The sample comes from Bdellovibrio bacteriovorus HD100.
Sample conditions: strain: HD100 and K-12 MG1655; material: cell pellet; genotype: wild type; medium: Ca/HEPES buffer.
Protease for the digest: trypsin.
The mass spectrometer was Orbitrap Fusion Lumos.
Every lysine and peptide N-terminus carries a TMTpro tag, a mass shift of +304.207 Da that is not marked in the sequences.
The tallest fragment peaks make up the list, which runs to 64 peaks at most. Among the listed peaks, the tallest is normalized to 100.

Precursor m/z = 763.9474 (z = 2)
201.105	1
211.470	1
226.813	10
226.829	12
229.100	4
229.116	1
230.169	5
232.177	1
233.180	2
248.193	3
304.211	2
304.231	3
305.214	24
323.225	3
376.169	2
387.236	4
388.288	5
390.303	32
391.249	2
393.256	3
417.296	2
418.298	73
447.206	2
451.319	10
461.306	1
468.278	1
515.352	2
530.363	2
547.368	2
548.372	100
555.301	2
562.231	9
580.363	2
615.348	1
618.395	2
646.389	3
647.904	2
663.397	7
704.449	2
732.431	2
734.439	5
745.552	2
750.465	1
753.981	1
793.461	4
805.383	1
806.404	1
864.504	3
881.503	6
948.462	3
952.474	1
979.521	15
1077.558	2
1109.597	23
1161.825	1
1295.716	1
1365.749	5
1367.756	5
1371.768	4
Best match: IPMFADPK
Est. probability: 0.99
PTMs: only the fixed ones
Monoisotopic mass: 1525.8824 Da
Mass error: -1.4 ppm
Share of listed intensity explained: 77%
Bond coverage: 7 of 7
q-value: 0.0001
Protein match: Putative transcriptional regulator (Bd3060, Q6MIT8)
Matched peaks: 548.372 (y2) | 418.298 (b1) | 390.303 (a1) | 305.214 (tag ion) | 1109.597 (y7) | 979.521 (b6) | 451.319 (y1) | 562.231 (int PMFAD) | 663.397 (y3) | 881.503 (y5) | 734.439 (y4) | 229.100 (int PM) | 793.461 (b4) | 646.389 (b3) | 864.504 (b5) | 447.206 (int PMFA) | 376.169 (int PMF) | 530.363 (y2-H2O) | 515.352 (b2) | 555.301 (y7++) | 618.395 (a3) | 201.105 (int PM-CO)